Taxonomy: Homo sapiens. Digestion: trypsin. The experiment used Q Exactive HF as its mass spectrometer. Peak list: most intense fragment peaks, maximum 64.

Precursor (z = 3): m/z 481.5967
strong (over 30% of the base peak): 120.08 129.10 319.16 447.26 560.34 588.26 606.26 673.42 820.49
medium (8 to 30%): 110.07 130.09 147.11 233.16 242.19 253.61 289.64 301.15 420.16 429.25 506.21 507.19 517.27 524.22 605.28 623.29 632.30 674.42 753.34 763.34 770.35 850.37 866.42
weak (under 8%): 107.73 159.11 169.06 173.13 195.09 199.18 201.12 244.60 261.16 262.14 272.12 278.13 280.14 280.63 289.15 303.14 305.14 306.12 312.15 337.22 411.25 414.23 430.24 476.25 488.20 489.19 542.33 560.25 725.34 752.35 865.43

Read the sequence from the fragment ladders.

A precursor at m/z 481.5967 with charge 3+ means a neutral mass of 1441.768 Da.

Here is the y series, read from the C-terminus and starting from water plus a proton (19.018):
y1 147.11: +128.09 = K
y2 262.14: +115.03 = D
y3 319.16: +57.02 = G
y4 447.26: +128.10 = K
y5 560.34: +113.08 = L/I
y6 673.42: +113.08 = L/I
y7 820.49: +147.07 = F
The last y ion falls 622.29 short of MH+, which corresponds to an open gap

b ladder, starting at 1.007 for a proton, read from the N-terminus:
b ion 524.22: +523.21 = an open gap
b ion 623.29: +99.07 = V
b ion 770.35: +147.06 = F

Sequence with mass gaps: <523.21>VFLLKGDK. Leu and Ile weigh the same, so both are written L.

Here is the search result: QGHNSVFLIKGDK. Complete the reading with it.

QGHNS accounts for the 523.21 gap (calc. 523.214).
Peptide mass: 1441.768 Da (calculated).

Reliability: 99%
Peak assignments:
y1	147.11
y2	262.14
y3	319.16
y4	447.26
y5	560.34
y6	673.42
y6^2	337.22
y7	820.49
b5	524.22
b6	623.29
b6^2	312.15
b7	770.35
y1-H2O	129.10
y1-NH3	130.09
y3-H2O	301.15
y4-H2O	429.25
y5-H2O	542.33
b2-NH3	169.06
b3-H2O	305.14
b3-NH3	306.12
b4-NH3	420.16
b5-H2O	506.21
b5-NH3	507.19
b5-H2O^2	253.61
b6-H2O	605.28
b6-NH3	606.26
b6-H2O^2	303.14
b7-H2O	752.35
b7-NH3	753.34
b8-H2O	865.43
b8-NH3	866.42
internal GH	195.09
internal FL-CO	233.16
internal IK	242.19
internal FL	261.16
internal IKGD	414.23
imm(H)	110.07
imm(F)	120.08